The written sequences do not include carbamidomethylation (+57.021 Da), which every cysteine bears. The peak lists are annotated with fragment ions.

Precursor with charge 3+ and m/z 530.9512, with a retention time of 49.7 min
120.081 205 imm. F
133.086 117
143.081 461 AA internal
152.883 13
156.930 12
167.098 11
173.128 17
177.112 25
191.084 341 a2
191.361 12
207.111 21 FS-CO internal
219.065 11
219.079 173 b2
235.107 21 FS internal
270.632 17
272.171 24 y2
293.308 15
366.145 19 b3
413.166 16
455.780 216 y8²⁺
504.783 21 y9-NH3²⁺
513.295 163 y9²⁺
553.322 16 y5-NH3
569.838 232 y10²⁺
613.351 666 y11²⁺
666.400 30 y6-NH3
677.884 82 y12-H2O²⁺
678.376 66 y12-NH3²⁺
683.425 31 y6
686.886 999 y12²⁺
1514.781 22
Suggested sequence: SMFSIDNILAARPR 0.99
Elemental formula: C69H115N21O20S | Calculated mass: 1589.8348 Da | Error: -1.9 ppm | Cleavages seen: 7 of 13 | Protein: Homeobox protein goosecoid (GSC, P56915) | Location: 4-17 | Observed mass: 1589.832 Da | Residues whose order the peaks leave open: S1-M2, N7-I8, L9-R12, P13-R14

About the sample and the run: Organism of origin: Homo sapiens. Fragmentation mode: HCD.